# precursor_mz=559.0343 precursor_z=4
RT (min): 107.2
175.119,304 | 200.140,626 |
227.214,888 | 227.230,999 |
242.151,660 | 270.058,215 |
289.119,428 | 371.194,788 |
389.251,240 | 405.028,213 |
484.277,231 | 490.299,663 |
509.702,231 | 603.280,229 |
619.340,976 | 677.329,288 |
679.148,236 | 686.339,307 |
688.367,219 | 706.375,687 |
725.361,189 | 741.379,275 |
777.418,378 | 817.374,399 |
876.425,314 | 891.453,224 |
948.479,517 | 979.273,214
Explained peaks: 175.119 = y1 +R, 389.251 = y3 +TL, 490.299 = y4 +T, 619.340 = y5 +E, 706.375 = y6 +S, 777.418 = y7 +A, 891.453 = y8 +N, 948.479 = y9 +G, 242.151 = b2 +LQ, 371.194 = b3 +E, 484.277 = b4 +I, 686.339 = b6 +SD, 817.374 = b7 +M, 688.367 = y6-H2O
Best hit: LQEISDMLQNIGNASETTLR 99%
PTMs: none
Molecular formula: C92H157N27O35S
Theoretical neutral mass: 2232.1056 Da
Matched intensity: 55%
Cleavages seen: 13 of 19
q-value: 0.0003

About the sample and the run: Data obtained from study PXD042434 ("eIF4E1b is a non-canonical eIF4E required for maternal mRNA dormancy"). Sample source (organism): Danio rerio. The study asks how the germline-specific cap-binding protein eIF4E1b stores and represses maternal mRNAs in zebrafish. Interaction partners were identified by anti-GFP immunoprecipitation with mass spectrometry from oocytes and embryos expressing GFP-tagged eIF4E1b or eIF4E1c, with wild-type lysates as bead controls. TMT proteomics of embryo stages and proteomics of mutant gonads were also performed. For digestion, trypsin was used. Precursors were fragmented using HCD.